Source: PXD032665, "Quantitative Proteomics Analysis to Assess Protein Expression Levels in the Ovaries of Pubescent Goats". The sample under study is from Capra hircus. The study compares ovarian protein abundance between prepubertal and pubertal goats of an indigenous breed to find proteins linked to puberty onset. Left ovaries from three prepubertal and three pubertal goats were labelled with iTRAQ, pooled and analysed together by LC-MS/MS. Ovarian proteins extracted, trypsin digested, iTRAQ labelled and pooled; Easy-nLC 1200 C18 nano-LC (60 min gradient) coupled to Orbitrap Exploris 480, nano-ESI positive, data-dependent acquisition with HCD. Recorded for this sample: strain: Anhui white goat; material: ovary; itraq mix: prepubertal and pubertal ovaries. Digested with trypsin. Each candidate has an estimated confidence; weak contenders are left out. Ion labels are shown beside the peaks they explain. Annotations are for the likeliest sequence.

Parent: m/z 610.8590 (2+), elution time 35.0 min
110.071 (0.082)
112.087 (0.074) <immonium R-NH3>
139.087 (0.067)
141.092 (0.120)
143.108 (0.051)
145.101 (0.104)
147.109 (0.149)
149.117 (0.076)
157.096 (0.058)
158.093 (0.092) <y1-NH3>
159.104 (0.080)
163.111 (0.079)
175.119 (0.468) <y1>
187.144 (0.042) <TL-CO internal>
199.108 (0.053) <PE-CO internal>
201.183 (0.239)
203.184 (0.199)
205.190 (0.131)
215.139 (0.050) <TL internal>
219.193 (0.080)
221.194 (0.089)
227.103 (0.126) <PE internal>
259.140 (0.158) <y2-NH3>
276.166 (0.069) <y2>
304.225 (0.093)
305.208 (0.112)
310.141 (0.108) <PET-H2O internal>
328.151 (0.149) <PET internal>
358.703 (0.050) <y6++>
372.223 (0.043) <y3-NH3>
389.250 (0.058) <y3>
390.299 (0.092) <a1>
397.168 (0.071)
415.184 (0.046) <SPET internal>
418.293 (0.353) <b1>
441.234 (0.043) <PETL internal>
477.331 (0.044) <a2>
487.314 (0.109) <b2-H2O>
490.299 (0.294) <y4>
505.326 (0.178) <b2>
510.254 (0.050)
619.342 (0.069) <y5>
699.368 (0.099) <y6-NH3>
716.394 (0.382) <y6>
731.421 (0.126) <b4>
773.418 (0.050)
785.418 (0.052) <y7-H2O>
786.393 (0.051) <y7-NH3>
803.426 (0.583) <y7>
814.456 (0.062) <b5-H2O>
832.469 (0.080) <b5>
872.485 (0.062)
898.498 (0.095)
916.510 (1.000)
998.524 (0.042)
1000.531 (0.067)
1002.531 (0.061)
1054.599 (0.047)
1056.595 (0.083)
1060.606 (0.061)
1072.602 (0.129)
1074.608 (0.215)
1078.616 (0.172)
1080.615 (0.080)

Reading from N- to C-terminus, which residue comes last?
It is arginine (R).

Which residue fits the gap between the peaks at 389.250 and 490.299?
Observed 101.049, residue mass 101.048, matched to threonine (T).

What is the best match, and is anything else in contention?
(+304.21)-LSPETLTR [secure, 99%]

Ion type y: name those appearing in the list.
y1, y2, y3, y4, y5, y6 and y7.

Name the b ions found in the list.
b1, b2, b4 and b5.

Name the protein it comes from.
Serpin domain-containing protein (LOC102174291, A0A452E6A2), residues 288 to 295; it is shared, with other genes numbering 2.

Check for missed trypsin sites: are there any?
Zero missed sites.